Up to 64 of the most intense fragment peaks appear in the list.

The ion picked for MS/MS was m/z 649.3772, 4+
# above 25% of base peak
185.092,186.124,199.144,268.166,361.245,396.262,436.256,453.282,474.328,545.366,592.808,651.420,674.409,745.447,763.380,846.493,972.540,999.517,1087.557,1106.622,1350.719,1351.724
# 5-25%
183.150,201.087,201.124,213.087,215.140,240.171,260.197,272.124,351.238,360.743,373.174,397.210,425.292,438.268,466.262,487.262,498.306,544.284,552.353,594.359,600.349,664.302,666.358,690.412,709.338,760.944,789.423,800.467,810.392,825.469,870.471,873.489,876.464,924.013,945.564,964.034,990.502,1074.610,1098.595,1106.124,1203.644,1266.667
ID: VVGKPGIPTGPIKFEEVTAEAITLK (0.99)
Modifications: none
Molecular formula: C120H200N28O35
Calculated mass: 2593.4731 Da
Mass error: +2.5 ppm
Backbone bonds with an ion: 16 of 24
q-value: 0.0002
Observed mass: 2593.480 Da
Identified fragments: 846.493 y8 | 651.420 b7 | 745.447 y7 | 674.409 y6 | 186.124 int(GK) | 361.245 y3 | 268.166 int(PGI) | 545.366 y5 | 972.540 y18^2+ | 199.144 b2 | 1106.622 y21^2+ isotope | 474.328 y4 | 1351.724 y12 isotope | 1350.719 y12 | 396.262 int(KPGI) | 260.197 y2 | 964.034 y18-17^2+ | 201.087 int(AE) | 945.564 y9 | 825.469 b16^2+ | 1074.610 y10 | 924.013 y17^2+ | 201.124 int(VT) | 594.359 int(PTGPIK) | 873.489 y16^2+ | 1106.124 y21^2+ | 1203.644 y11 | 373.174 int(TAEA) | 272.124 int(AEA) | 760.944 b15^2+ | 215.140 int(IT)

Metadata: Sample origin: Sus scrofa domesticus. Recorded for this sample: material: decellularized heart extracellular matrix hydrogel. Cleavage enzyme: trypsin. Spectra from Q Exactive HF, fragmentation method HCD.